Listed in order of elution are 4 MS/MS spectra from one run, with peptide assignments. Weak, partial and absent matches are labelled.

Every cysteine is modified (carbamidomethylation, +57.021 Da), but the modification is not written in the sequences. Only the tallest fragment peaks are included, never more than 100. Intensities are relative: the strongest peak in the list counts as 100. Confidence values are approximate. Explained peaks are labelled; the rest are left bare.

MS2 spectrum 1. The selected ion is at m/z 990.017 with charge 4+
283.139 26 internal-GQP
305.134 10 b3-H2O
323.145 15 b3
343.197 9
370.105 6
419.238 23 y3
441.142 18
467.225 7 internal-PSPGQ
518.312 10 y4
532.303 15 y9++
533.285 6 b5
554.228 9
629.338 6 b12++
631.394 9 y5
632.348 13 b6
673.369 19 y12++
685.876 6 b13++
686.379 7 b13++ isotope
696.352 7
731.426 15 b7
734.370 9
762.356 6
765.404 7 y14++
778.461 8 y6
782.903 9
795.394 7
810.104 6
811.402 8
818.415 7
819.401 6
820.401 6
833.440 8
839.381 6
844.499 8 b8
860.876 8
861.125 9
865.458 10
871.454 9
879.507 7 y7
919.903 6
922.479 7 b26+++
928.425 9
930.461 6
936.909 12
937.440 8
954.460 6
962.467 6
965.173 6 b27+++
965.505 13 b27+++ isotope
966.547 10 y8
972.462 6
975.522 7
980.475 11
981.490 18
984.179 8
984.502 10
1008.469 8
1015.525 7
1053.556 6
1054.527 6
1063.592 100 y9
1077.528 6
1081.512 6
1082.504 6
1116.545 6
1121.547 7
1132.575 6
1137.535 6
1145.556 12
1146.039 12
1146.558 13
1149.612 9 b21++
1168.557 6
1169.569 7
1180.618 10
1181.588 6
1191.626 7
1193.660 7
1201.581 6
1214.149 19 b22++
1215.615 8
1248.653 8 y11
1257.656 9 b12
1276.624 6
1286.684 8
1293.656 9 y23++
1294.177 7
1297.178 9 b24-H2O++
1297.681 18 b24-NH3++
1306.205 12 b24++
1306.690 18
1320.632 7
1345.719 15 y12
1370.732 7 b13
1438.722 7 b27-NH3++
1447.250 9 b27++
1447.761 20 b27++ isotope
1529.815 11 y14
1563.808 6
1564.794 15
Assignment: HGQPLVVLQGNNIILEHHVAQEPSPGQPSTFIVPFR selected as M+1 45% / HGQPLVVLQGNNIILEHHVAQ(+0.98)EPSPGQPSTFIVPFR 40% / something unlisted 15%

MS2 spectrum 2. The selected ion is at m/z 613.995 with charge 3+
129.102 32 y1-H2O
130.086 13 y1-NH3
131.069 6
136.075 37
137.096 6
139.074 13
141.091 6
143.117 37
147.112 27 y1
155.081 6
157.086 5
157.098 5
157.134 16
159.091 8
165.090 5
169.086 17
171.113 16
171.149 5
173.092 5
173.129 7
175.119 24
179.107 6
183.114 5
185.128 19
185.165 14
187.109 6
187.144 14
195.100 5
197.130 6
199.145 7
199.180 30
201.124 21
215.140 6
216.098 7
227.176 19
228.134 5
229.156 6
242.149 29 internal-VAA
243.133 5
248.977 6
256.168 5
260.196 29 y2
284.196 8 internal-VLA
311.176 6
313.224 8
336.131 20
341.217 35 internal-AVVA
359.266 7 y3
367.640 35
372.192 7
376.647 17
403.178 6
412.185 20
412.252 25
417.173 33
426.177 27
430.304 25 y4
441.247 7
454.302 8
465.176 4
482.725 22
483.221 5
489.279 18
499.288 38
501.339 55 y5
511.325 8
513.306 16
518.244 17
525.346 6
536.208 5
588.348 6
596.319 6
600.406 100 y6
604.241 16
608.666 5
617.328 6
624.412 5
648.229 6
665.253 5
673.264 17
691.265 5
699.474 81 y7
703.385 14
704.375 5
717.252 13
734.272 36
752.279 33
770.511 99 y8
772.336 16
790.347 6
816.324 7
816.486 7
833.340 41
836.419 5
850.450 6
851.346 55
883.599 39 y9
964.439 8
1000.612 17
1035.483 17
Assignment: (+42.01)-M(+15.99)DHEAESVLAVVAAVLK 90%

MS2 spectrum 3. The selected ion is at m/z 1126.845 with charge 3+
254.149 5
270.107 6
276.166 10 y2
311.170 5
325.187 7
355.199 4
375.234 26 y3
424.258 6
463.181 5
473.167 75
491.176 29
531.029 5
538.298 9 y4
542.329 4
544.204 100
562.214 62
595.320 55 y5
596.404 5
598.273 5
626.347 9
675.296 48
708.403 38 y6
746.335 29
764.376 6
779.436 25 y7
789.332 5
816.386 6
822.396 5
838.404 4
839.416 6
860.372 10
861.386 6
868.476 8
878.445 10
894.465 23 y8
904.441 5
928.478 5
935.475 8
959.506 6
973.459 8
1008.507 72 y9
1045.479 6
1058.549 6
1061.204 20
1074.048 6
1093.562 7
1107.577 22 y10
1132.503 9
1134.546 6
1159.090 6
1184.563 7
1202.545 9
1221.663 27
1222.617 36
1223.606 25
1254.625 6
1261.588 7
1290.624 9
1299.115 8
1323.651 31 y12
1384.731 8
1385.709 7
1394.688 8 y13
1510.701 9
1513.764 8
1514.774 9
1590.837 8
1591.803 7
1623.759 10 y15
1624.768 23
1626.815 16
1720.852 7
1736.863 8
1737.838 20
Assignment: (+43.01)-QN(+0.98)YTALASAVDAMDFINDATDVNDALGYVTR 55% / (+43.01)-QNYTALASAVDAMDFIN(+0.98)DATDVNDALGYVTR 25% / (+43.01)-QNYTALASAVDAMDFINDATDVNDALGYVTR selected as M+1 10%

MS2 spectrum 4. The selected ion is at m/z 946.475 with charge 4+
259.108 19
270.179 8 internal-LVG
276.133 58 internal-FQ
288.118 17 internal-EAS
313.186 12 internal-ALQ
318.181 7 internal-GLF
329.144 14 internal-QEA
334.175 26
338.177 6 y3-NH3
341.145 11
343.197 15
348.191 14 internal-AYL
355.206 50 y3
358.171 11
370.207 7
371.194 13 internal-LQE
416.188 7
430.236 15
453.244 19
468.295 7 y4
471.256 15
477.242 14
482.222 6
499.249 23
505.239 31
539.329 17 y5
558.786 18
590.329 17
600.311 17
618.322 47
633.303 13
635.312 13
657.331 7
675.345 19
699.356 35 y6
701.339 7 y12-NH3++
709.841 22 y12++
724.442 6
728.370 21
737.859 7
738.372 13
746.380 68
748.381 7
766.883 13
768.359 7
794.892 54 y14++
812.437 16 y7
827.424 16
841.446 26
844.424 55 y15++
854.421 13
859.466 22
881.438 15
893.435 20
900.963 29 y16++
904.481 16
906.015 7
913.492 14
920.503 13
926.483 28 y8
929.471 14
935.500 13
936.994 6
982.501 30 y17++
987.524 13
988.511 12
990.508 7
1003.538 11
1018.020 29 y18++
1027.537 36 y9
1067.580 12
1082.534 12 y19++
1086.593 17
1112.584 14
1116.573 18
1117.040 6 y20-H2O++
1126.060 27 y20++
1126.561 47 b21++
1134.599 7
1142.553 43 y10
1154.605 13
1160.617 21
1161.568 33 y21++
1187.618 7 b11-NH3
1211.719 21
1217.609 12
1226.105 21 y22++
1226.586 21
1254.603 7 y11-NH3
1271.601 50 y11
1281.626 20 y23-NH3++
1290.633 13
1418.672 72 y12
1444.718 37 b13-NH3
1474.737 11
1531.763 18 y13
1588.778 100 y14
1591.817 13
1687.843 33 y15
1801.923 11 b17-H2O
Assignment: LRFQSSAVMALQEASEAYLVGLFEDTNLCAIHAK 99%

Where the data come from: In terms of species, the sample is from Homo sapiens. Experimental condition: material: lung tissue; clinical group: lung adenocarcinoma tumor; method: nanoLC-MS/MS, Q Exactive Plus, data-dependent, label-free. Fragmentation by HCD.